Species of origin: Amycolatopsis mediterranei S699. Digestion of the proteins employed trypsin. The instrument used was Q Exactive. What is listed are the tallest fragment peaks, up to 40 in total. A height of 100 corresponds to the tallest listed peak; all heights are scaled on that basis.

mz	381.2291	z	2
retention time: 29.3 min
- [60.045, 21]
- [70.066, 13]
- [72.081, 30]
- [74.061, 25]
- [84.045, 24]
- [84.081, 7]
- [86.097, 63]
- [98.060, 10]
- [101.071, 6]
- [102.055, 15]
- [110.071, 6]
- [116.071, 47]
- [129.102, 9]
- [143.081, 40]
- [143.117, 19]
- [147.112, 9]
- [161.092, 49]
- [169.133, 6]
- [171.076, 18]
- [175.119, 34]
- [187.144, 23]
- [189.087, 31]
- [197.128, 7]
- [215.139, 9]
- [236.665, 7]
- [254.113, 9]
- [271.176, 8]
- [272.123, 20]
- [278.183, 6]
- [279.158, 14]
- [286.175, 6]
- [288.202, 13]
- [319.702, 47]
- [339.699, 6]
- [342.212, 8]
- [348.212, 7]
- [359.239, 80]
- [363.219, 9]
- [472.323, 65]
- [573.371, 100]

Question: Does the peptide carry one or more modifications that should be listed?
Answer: No, none.

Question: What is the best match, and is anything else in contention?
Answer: STTLALR (confident)

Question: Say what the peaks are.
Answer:
* 60.045 = a1+
* 74.061 = immonium T
* 86.097 = immonium L/I
* 161.092 = a2+
* 171.076 = b2-H2O+
* 175.119 = y1+
* 187.144 = int(TL-CO)
* 189.087 = b2+
* 197.128 = int(TL-H2O)
* 215.139 = int(TL)
* 236.665 = y4++
* 271.176 = y2-NH3+
* 272.123 = b3-H2O+
* 278.183 = y5-H2O++
* 286.175 = int(TLA)
* 288.202 = y2+
* 342.212 = y3-NH3+
* 359.239 = y3+
* 472.323 = y4+
* 573.371 = y5+

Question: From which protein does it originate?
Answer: Small ribosomal subunit protein uS7 (rpsG, A0A9R0U656), residues 96 to 102.

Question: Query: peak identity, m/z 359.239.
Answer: mz=359.239; ion=y3+; description=the last 3 residues (ALR), charge 1+

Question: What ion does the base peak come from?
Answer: Ion: y5+. m/z: 573.371. Corresponds to the last 5 residues (TLALR), charge 1+.

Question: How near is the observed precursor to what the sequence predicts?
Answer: Error -0.9 ppm vs. calculated m/z 381.2294.